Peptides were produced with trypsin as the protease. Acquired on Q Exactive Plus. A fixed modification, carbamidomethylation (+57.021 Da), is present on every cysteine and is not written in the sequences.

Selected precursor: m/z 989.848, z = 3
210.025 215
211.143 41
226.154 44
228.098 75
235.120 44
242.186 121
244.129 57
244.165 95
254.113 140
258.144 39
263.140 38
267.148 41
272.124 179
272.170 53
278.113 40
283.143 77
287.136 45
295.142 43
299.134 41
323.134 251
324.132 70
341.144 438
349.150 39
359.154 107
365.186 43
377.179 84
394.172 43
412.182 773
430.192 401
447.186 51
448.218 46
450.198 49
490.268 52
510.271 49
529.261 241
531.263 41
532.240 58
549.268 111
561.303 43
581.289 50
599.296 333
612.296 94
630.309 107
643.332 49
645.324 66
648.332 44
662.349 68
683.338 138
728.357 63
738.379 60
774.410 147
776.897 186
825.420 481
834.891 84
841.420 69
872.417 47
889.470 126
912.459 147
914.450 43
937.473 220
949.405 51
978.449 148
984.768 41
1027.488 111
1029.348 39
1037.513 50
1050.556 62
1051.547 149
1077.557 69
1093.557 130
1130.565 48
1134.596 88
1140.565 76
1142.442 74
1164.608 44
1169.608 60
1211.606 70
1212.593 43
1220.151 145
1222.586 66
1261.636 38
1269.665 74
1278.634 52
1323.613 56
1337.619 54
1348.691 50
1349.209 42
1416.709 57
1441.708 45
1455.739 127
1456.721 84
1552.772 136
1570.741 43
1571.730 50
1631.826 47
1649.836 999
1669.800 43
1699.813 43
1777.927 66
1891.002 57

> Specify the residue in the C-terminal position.
Lysine, K.

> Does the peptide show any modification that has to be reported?
Yes, acetylation on the N-terminus.

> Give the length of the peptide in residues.
28 amino acid residues.

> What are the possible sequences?
(ac)-AASSAVTANYVLKPPPFALDALEPHMSK
Reliability: 99%

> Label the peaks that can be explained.
226.15 internal KP, 235.12 internal PH, 242.19 internal LK, 244.13 a3, 254.11 b3-H2O, 258.14 internal SAV, 263.14 internal YV, 272.12 b3, 278.11 internal NY, 287.14 internal TAN, 341.14 b4-H2O, 349.15 internal ANY, 359.15 b4, 365.19 y3, 377.18 internal NYV, 412.18 b5-H2O, 430.19 b5, 448.22 y8-NH3^2, 450.20 internal TANY, 490.27 internal NYVL, 510.27 internal PPPFA, 529.26 b6, 581.29 y5-H2O, 599.30 y5, 612.30 b7-H2O, 630.31 b7, 683.34 b8-H2O, 728.36 y13^2, 776.90 y14^2, 825.42 y15^2, 841.42 y7, 889.47 y16^2, 912.46 y8, 978.45 b10, 1027.49 y9, 1140.57 y10, 1169.61 y21^2, 1211.61 y11, 1220.15 y22^2, 1269.67 y23^2, 1348.69 y25^2, 1455.74 y13, 1552.77 y14, 1631.83 y15-H2O, 1649.84 y15, 1777.93 y16, 1891.00 y17

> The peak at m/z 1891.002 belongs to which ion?
That's y17 at m/z 1891.002, in other words the last 17 residues (LKPPPFALDALEPHMSK), charge 1+.